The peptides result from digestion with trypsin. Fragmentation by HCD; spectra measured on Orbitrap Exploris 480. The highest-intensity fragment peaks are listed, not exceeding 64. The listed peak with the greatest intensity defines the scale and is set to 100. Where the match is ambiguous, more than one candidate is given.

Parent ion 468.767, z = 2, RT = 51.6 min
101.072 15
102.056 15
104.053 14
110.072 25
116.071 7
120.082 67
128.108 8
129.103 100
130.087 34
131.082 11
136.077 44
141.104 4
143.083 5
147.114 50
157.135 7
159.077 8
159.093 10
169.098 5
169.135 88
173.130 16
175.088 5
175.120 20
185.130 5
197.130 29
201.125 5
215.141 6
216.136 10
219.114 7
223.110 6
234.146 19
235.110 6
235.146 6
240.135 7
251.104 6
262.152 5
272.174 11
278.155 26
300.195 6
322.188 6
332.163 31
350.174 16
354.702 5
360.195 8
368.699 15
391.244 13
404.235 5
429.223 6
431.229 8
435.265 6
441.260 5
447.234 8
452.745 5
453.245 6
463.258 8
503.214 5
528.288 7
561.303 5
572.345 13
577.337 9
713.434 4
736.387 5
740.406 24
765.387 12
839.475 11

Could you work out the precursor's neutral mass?
Applying (m/z − 1.00728) × 2 yields 935.519 Da.

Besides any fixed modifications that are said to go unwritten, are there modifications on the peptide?
Nope.

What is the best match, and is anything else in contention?
PVYSVIMK
ID confidence: 99%

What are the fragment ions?
mz,ion
147.11,y1+
278.16,y2+
391.24,y3+
577.34,y5+
740.41,y6+
839.48,y7+
197.13,b2+
360.20,b3+
129.10,y1-H2O+
130.09,y1-NH3+
528.29,b5-H2O+
169.14,a2+
300.20,int(SVI)
332.16,int(VYS-H2O)
350.17,int(VYS)
463.26,int(YSVI)
104.05,immonium M
136.08,immonium Y